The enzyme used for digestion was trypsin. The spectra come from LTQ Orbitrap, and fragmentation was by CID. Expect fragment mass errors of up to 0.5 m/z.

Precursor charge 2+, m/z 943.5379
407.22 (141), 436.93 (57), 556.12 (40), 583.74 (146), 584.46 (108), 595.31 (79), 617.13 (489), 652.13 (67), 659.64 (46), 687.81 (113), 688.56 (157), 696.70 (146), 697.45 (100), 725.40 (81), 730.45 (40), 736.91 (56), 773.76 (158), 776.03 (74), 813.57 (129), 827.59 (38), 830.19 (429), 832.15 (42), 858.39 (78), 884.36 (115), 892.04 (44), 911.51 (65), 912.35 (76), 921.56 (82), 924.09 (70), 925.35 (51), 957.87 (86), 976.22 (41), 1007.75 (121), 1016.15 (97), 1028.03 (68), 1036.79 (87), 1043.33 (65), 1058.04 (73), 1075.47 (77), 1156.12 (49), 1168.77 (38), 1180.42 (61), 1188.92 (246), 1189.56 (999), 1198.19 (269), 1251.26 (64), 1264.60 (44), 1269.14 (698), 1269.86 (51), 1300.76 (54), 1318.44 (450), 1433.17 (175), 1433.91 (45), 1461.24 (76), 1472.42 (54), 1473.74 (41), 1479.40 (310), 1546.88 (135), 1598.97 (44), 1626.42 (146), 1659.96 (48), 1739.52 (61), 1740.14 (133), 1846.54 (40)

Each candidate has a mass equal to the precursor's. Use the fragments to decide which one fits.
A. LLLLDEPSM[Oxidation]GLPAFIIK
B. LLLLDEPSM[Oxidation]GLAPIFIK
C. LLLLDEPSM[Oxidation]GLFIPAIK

Answer: B

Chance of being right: 99%
Peaks accounted for: 407.22 [y3], 595.31 [y11²⁺], 617.13 [y5], 688.56 [y6], 697.45 [b6], 773.76 [y14²⁺], 830.19 [y15²⁺], 858.39 [y8], 1075.47 [y10-NH3], 1180.42 [b11-H2O], 1189.56 [y11], 1300.76 [y12-H2O], 1318.44 [y12], 1479.40 [b14], 1546.88 [y14], 1659.96 [y15]